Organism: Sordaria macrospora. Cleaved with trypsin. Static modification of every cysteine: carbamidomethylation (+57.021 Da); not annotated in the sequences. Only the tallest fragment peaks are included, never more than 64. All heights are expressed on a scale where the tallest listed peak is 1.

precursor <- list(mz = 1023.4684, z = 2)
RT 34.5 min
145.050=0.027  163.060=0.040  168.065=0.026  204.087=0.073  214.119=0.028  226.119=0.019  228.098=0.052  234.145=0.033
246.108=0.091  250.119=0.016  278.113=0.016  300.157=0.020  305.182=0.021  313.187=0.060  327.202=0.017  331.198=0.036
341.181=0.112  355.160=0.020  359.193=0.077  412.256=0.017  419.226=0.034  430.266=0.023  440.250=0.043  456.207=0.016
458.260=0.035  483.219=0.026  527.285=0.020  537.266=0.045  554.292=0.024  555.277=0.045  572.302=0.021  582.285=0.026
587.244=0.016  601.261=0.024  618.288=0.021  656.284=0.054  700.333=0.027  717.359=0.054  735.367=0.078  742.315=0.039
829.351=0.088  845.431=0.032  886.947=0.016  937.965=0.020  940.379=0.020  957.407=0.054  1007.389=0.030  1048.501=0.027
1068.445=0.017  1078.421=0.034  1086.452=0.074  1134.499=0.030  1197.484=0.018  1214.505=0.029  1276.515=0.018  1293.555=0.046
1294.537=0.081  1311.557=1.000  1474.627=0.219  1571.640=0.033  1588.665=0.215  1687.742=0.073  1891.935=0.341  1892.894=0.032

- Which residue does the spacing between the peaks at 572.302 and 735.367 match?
  The spacing comes out at 163.065. That corresponds to tyrosine (Y), residue mass 163.063.

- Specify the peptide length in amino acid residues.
  The peptide has 18 residues.

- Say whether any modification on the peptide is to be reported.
  No, nothing to report.

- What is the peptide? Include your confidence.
  SGTIVNYPQEQSCYNASK
Conf.: 99%

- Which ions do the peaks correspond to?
  internal-VN 214.119
internal-PQ 226.119
b3-H2O 228.098
y2 234.145
b3 246.108
internal-NY-CO 250.119
internal-NY 278.113
y3 305.182
internal-IVN 327.202
a4 331.198
b4-H2O 341.181
internal-PQE 355.160
b4 359.193
y4 419.226
a5 430.266
b5-H2O 440.250
b5 458.260
internal-PQEQ 483.219
b6-H2O 554.292
b6-NH3 555.277
b6 572.302
y5 582.285
y11²⁺ 656.284
b7-H2O 717.359
b7 735.367
y6 742.315
y7 829.351
y8-NH3 940.379
y8 957.407
y9-H2O 1068.445
y9 1086.452
y10-NH3 1197.484
y10 1214.505
y11-H2O 1293.555
y11-NH3 1294.537
y11 1311.557
y12 1474.627
y13-NH3 1571.640
y13 1588.665
y14 1687.742

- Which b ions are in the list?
  b3, b4, b5, b6 and b7.